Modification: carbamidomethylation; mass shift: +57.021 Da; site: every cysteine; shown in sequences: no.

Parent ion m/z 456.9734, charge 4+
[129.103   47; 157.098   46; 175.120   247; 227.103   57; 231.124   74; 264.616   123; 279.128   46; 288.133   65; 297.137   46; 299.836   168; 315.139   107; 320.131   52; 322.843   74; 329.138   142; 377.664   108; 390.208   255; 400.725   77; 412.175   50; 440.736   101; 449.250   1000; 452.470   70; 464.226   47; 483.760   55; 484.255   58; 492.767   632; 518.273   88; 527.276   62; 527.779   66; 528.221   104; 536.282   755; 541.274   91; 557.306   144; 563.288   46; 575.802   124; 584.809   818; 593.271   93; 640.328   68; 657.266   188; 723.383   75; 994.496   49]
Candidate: KHM(+15.99)DEPSSPSRPGLDR 99%
Modified residues: oxidation on M3
Formula: C74H121N25O27S
Mass error: +3.3 ppm
Intensity explained: 87%
Cleavages seen: 8 of 15
Organism: Homo sapiens
Order taken from the database: K1-D4, S10-R11, P12-D15
Marked peaks: y(1) (175.120), internal EP (227.103), b(4)(2+) (264.616), y(8)(3+) (299.836), b(5)-H2O(2+) (320.131), b(5)(2+) (329.138), b(6)(2+) (377.664), y(11)(3+) (390.208), y(7)(2+) (400.725), b(7)-H2O(2+) (412.175), y(8)-NH3(2+) (440.736), y(8)(2+) (449.250), precursor-H2O(4+) (452.470), b(4)-CH4SO (464.226), y(9)-H2O(2+) (483.760), y(9)-NH3(2+) (484.255), y(9)(2+) (492.767), y(10)-H2O(2+) (527.276), y(10)-H2O(2+) 13C (527.779), b(4) (528.221), y(10)(2+) (536.282), y(5) (557.306), y(11)-H2O(2+) (575.802), y(11)(2+) (584.809), b(5)-CH4SO (593.271), y(12)-H2O(2+) (640.328), b(5) (657.266)

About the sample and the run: Sample: Homo sapiens. The proteins were cleaved with trypsin. How were the ions fragmented? By HCD.